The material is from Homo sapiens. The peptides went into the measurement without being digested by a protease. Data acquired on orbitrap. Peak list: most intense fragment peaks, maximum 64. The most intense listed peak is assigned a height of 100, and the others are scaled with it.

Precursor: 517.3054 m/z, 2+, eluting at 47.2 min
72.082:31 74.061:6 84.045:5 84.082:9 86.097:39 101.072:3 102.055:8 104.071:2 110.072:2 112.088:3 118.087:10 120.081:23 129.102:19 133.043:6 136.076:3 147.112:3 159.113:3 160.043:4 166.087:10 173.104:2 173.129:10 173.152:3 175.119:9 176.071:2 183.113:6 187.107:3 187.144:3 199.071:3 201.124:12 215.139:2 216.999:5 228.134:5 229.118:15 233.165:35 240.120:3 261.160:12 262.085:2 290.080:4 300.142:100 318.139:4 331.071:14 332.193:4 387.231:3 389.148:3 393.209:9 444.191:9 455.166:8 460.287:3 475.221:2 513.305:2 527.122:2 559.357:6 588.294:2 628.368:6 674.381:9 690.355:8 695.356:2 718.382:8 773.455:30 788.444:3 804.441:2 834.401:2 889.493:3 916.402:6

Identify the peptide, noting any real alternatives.
FIVDVKANK
Assignment confidence: 99%
Other candidates: none in contention

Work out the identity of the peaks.
Imm-V 72.082, Imm-K-NH3 84.082, Imm-L/I 86.097, Imm-F 120.081, y1-H2O 129.102, y1 147.112, a2 233.165, b2 261.160, y3 332.193, b7 2+ 387.231, y4 460.287, y5 559.357, y6 674.381, b7 773.455

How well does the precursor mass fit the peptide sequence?
That is an error of -0.5 ppm, since the calculated m/z is 517.3057.

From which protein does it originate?
Large ribosomal subunit protein uL23 (RPL23A, P62750), residues 98 to 106.

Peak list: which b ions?
b2 and b7.